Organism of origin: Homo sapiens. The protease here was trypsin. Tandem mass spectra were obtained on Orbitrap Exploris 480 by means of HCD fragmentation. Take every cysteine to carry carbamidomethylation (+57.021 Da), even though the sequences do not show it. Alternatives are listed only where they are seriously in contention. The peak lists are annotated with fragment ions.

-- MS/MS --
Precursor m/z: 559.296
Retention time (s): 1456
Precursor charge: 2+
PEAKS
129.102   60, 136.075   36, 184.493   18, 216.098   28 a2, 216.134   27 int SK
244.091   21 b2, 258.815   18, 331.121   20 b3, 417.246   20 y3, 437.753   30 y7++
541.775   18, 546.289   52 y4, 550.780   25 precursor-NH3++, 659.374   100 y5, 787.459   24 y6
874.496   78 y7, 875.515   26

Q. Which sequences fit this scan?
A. NESKIEIER (prob. 0.99)